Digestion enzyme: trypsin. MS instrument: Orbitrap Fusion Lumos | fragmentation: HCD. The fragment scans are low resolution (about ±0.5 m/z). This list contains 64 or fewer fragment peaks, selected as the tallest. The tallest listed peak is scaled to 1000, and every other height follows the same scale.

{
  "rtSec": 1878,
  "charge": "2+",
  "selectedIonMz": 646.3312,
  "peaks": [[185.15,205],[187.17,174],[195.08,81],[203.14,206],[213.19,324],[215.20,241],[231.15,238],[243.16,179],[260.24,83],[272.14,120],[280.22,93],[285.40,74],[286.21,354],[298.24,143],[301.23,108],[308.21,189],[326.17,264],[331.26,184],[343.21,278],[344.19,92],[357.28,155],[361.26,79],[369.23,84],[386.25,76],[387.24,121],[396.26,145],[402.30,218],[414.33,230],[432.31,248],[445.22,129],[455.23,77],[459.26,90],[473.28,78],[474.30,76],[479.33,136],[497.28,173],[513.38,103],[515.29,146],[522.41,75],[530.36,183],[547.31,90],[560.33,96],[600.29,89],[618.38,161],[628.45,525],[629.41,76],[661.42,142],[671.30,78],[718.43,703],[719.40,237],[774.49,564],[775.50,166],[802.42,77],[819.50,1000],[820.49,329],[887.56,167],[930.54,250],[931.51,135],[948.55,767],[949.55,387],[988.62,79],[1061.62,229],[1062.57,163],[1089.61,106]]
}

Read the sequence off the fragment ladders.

The precursor appears at m/z 646.3312 with charge 2+; its neutral mass is 1290.648 Da.

y series, read from the C-terminus, starting from water plus a proton (19.018):
y2 260.24: +241.22 = a gap, perhaps K/Q + L/I
y3 331.26: +71.02 = A
y4 402.30: +71.04 = A
y5 530.36: +128.06 = K/Q
y6 661.42: +131.06 = M
y7 718.43: +57.01 = G
y8 819.50: +101.07 = T
y9 948.55: +129.05 = E
y10 1061.62: +113.07 = L/I
MH+ - last y ion: 230.04 = a gap, perhaps D + D, or E + T, or M + V

b series from the N-terminal end, starting value H+ (1.007):
b2 231.15: +230.14 = a gap, perhaps D + D, or E + T, or M + V
b3 344.19: +113.04 = L/I
b4 473.28: +129.09 = E

Sequence with mass gaps: [gap 230.14]LETGM(K/Q)AA[gap 241.22]. L = Leu or Ile.

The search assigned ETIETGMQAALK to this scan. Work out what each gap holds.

ET accounts for the 230.14 gap (calc. 230.090).
LK accounts for the 241.22 gap (calc. 241.179).
Total: 1290.649 Da calculated, 1290.648 Da from the precursor.

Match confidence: confident, 99%
Peak identities:
260.24 → y2
331.26 → y3
402.30 → y4
530.36 → y5
661.42 → y6
718.43 → y7
819.50 → y8
948.55 → y9
1061.62 → y10
231.15 → b2
344.19 → b3
473.28 → b4
513.38 → y5-NH3
802.42 → y8-NH3
930.54 → y9-H2O
522.41 → y10-H2O^2+
213.19 → b2-H2O
326.17 → b3-H2O
455.23 → b4-H2O
203.14 → a2
445.22 → a4
719.40 → y7 isotope
820.49 → y8 isotope
949.55 → y9 isotope
1062.57 → y10 isotope